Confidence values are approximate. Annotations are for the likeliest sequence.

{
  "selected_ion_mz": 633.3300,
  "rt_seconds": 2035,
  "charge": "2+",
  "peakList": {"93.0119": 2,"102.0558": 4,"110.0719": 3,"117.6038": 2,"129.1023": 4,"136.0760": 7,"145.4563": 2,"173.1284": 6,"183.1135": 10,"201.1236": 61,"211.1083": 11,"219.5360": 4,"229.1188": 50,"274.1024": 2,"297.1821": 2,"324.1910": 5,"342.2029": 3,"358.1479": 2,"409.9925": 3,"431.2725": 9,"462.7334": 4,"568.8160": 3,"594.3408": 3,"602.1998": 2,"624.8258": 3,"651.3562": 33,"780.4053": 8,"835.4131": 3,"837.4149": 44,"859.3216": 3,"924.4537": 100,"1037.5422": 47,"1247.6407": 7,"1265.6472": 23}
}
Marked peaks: 102.0558 a1, 136.0760 imm. Y, 201.1236 a2, 211.1083 b2-H2O, 229.1188 b2, 274.1024 int. SGE, 324.1910 b3-H2O, 342.2029 b3, 431.2725 y4, 462.7334 y9++, 568.8160 y11++, 594.3408 y5, 624.8258 precursor-NH3++, 651.3562 y6, 780.4053 y7, 837.4149 y8, 924.4537 y9, 1037.5422 y10, 1265.6472 precursor
Possible peptides:
* EVISGEGYGRKA: 0.99
Modifications: none
Chemical formula: C54H88N16O19
Share of listed intensity explained: 89%
Precursor neutral mass: 1264.645 Da

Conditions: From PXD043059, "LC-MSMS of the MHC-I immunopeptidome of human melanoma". The sample under study is from Homo sapiens. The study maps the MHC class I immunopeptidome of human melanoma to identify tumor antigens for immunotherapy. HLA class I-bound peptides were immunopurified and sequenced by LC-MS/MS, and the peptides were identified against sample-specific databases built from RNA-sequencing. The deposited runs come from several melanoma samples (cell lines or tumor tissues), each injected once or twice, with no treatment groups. Recorded for this sample: extract: MHC class I immunoprecipitated peptides. Protease treatment was omitted before the peptides were measured. Instrument | orbitrap.